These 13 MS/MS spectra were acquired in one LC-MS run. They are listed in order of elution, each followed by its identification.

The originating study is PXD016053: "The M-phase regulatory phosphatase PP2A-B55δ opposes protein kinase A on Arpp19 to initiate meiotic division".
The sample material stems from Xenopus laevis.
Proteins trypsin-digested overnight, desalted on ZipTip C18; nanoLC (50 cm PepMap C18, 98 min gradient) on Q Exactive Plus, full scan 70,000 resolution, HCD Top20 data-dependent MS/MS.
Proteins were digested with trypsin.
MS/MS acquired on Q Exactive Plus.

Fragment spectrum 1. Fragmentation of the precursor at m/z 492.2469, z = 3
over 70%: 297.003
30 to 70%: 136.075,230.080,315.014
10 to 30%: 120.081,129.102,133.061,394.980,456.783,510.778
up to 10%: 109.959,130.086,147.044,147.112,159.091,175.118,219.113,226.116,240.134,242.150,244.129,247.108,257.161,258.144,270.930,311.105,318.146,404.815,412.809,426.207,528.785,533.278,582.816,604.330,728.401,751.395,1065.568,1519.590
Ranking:
  YM[Oxidation]VADKFSELQK - 90%
Intensity explained: 32% | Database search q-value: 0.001 | Order not shown by the fragments: Y1-M2, A4-K6, S8-Q11
Fragment annotation: 120.08 Imm-F; 129.10 y1-H2O; 130.09 y1-NH3; 136.08 Imm-Y; 147.11 y1; 247.11 b2-CH4SO; 257.16 y2-H2O; 258.14 y2-NH3; 311.11 b2; 318.15 internal M[Oxidation]VA; 533.28 y9^2+; 582.82 y10^2+; 604.33 y5; 751.40 y6; 1065.57 y9

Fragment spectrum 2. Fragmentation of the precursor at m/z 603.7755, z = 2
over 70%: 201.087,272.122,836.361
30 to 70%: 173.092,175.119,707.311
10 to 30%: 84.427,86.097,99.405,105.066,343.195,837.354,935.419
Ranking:
  AEAVESAMAGDR - 90%
Intensity explained: 81% | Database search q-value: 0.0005 | Order not shown by the fragments: A1-E2, S6-D11
Fragment annotation: 173.09 a2; 175.12 y1; 201.09 b2; 272.12 b3; 707.31 y7; 836.36 y8; 935.42 y9

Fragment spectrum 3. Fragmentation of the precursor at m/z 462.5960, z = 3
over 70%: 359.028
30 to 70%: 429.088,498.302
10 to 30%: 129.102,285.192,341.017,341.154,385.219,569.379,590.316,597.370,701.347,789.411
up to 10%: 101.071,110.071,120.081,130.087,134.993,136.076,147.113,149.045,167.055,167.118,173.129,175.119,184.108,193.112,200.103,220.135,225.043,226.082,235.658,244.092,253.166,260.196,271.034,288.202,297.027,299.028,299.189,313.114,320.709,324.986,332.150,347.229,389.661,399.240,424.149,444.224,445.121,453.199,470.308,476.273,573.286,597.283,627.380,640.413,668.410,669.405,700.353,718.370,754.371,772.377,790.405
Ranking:
  LRDLVAQNESLK - 99%
Intensity explained: 42% | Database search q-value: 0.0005 | Order not shown by the fragments: L1-D3
Fragment annotation: 101.07 Imm-Q; 129.10 y1-H2O; 130.09 y1-NH3; 147.11 y1; 184.11 b3-H2O^2+; 193.11 b3^2+; 253.17 b2-NH3; 260.20 y2; 299.19 b5^2+; 347.23 y3; 385.22 b3; 470.31 a4; 476.27 y4; 498.30 b4; 569.38 a5; 573.29 y5-NH3; 590.32 y5; 597.37 b5; 640.41 a6; 668.41 b6; 701.35 y6-NH3; 718.37 y6; 772.38 y7-NH3; 789.41 y7

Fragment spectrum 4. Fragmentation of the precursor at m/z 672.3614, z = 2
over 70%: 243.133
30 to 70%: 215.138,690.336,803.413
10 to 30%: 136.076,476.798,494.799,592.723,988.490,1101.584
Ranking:
  LELGGALGTQQEK - 90%
Intensity explained: 81% | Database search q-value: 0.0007 | Order not shown by the fragments: L1-E2, G4-A6, G8-K13
Fragment annotation: 215.14 a2; 243.13 b2; 690.34 y6; 803.41 y7; 988.49 y10; 1101.58 y11

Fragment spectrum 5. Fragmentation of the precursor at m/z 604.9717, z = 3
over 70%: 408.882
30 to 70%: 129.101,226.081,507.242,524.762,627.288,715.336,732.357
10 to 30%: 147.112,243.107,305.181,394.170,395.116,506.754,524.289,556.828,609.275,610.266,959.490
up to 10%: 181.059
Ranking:
  QNPALCVQNIQNNASAK - 90%
Intensity explained: 57% | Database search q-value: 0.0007 | Order not shown by the fragments: Q1-N2, P3-C6, V7-Q8, N9-I10, Q11-A14, S15-A16
Fragment annotation: 129.10 y1-H2O; 147.11 y1; 226.08 b2-NH3; 243.11 b2; 305.18 y3; 394.17 b4-NH3; 609.28 b6-H2O; 610.27 b6-NH3; 627.29 b6; 715.34 y7-NH3; 732.36 y7; 959.49 y9

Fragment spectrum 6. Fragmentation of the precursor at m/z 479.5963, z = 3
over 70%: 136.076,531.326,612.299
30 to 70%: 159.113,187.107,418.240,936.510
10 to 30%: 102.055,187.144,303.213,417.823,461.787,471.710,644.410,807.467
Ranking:
  QSVSVEYIIDRK - 99%
Intensity explained: 87% | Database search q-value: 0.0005 | Order not shown by the fragments: Q1-V5, R11-K12
Fragment annotation: 102.06 Imm-E; 136.08 Imm-Y; 159.11 internal SV-CO; 187.11 internal SV; 303.21 y2; 418.24 y3; 531.33 y4; 612.30 b6-H2O; 644.41 y5; 807.47 y6; 936.51 y7

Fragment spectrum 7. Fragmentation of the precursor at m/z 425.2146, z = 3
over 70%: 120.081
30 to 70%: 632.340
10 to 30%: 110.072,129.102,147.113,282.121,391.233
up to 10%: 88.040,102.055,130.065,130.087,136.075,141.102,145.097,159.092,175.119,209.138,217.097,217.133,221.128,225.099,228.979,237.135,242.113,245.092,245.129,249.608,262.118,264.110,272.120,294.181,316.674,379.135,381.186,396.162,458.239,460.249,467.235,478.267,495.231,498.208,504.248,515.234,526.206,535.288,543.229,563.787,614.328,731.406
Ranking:
  FNGSHVPGSPFK - 99%
Intensity explained: 83% | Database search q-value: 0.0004 | Order not shown by the fragments: G3-H5
Fragment annotation: 110.07 Imm-H; 120.08 Imm-F; 129.10 y1-H2O; 130.09 y1-NH3; 147.11 y1; 209.14 internal HV-CO; 217.13 internal PF-CO; 225.10 internal SH; 237.14 internal HV; 242.11 internal PGS; 245.09 b2-NH3; 245.13 internal PF; 262.12 b2; 264.11 internal GSH-H2O; 272.12 b5^2+; 282.12 internal GSH; 294.18 y2; 316.67 y6^2+; 381.19 internal GSHV; 391.23 y3; 396.16 internal NGSH; 478.27 y4; 515.23 a5; 526.21 b5-NH3; 535.29 y5; 543.23 b5; 563.79 y11^2+; 614.33 y6-H2O; 632.34 y6; 731.41 y7

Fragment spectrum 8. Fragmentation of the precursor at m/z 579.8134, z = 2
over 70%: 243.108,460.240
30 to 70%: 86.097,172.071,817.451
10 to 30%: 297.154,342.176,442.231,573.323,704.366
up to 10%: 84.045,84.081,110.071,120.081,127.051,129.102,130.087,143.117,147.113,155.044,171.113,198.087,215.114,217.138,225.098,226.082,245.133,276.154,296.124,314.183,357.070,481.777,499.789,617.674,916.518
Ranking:
  GNAVIMIPSEK - 99%
Intensity explained: 87% | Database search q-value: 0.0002 | Order not shown by the fragments: G1-N2, P8-S9
Fragment annotation: 84.05 Imm-E-H2O; 84.08 Imm-K-NH3; 86.10 Imm-L/I; 129.10 y1-H2O; 130.09 y1-NH3; 143.12 internal AV-CO; 147.11 y1; 155.04 b2-NH3; 171.11 internal AV; 172.07 b2; 215.11 a3; 217.14 internal IM-CO; 225.10 b3-H2O; 226.08 b3-NH3; 243.11 b3; 245.13 internal IM; 276.15 y2; 314.18 a4; 342.18 b4; 442.23 y4-H2O; 460.24 y4; 573.32 y5; 704.37 y6; 817.45 y7; 916.52 y8

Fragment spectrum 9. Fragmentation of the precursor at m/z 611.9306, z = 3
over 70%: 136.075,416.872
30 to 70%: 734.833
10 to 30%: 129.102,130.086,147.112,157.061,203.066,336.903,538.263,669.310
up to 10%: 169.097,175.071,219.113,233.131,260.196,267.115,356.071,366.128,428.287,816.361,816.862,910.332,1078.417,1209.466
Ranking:
  SDYMFDCRDDGTPALK - 90%
Intensity explained: 61% | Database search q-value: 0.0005 | Order not shown by the fragments: S1-D2, F5-D6, C7-T12, P13-A14
Fragment annotation: 129.10 y1-H2O; 130.09 y1-NH3; 136.08 Imm-Y; 147.11 y1; 169.10 internal PA; 175.07 a2; 203.07 b2; 260.20 y2; 366.13 b3; 428.29 y4; 538.26 y10^2+; 669.31 y12^2+; 734.83 y13^2+; 816.36 y14^2+; 816.86 y14^2+ M+1

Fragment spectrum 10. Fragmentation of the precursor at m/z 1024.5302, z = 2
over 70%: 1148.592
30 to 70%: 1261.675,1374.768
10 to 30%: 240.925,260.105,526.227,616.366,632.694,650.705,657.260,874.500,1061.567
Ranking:
  MQNSNVLISGMSGLGVEIAK - 90%
Intensity explained: 75% | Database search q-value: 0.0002 | Order not shown by the fragments: M1-Q2, N3-V6, G10-L14, G15-K20
Fragment annotation: 260.11 b2; 616.37 y6; 657.26 b6-NH3; 1061.57 y11; 1148.59 y12; 1261.68 y13; 1374.77 y14

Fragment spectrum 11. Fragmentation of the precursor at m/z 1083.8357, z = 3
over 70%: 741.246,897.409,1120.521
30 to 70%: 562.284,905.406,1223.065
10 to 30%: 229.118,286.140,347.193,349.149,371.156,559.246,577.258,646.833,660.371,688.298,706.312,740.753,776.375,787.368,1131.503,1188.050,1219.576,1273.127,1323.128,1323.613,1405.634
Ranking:
  DLGDGFTVALTDGHSAWTGEVSQEDVSQEAK - 90%
Intensity explained: 53% | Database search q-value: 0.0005 | Order not shown by the fragments: D1-L2, D4-F6, A9-T18, G19-E20, S22-Q23, D25-V26, S27-Q28, E29-K31
Fragment annotation: 229.12 b2; 286.14 b3; 347.19 y3; 562.28 y5; 688.30 b7-H2O; 706.31 b7; 776.38 y7; 787.37 b8-H2O; 905.41 y8; 1120.52 y10; 1219.58 y11; 1223.07 y23^2+; 1323.13 y25^2+; 1405.63 y13

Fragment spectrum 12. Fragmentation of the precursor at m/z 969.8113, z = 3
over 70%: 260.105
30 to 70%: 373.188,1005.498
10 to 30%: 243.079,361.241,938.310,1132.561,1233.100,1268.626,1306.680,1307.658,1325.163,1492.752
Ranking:
  MQLAAESLQEADKWSTLSADIEETLK - 90%
Intensity explained: 75% | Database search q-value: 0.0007 | Order not shown by the fragments: M1-Q2, A4-E6, S7-K13, S15-L17, S18-E23, T24-K26
Fragment annotation: 243.08 b2-NH3; 260.11 b2; 361.24 y3; 373.19 b3; 1005.50 y9; 1132.56 y20^2+; 1306.68 y12; 1492.75 y13

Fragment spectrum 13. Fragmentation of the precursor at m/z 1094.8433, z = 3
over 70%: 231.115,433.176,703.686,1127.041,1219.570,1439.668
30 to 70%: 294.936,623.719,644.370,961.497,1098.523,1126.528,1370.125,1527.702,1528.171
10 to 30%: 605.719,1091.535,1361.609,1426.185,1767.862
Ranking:
  MVSDINNAWGGLEQAEKGYEEWMLNEIR - 90%
Intensity explained: 50% | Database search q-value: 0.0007 | Order not shown by the fragments: M1-V2, S3-D4, I5-W9, G10-Q14, A15-K17, G18-Y19, W22-M23, L24-R28
Fragment annotation: 231.12 b2; 433.18 b4; 644.37 y5; 961.50 y7; 1126.53 y19^2+; 1219.57 y9; 1439.67 y11; 1767.86 y14